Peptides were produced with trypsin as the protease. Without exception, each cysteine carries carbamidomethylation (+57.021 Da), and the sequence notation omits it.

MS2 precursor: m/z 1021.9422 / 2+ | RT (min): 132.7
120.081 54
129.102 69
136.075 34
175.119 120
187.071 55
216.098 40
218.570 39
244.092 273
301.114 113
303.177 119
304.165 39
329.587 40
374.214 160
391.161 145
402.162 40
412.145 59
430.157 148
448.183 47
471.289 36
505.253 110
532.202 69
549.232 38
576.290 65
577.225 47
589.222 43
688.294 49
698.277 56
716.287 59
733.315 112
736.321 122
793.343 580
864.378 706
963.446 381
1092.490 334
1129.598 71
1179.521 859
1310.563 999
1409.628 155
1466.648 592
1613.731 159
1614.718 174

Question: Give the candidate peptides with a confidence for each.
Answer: GENEFGVMSEVAGCAMAGAR [secure]

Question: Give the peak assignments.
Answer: 120.081 (immonium F); 175.119 (y1+); 187.071 (b2+); 216.098 (internal-EN-CO); 244.092 (internal-EN); 301.114 (b3+); 303.177 (y3+); 304.165 (internal-FGV); 374.214 (y4+); 391.161 (internal-NEF); 402.162 (a4+); 412.145 (b4-H2O+); 430.157 (b4+); 448.183 (internal-NEFG); 505.253 (y5+); 549.232 (a5+); 576.290 (y6+); 577.225 (b5+); 716.287 (b7-NH3+); 733.315 (b7+); 736.321 (y7+); 793.343 (y8+); 864.378 (y9+); 963.446 (y10+); 1092.490 (y11+); 1310.563 (y13+); 1409.628 (y14+); 1466.648 (y15+); 1613.731 (y16+)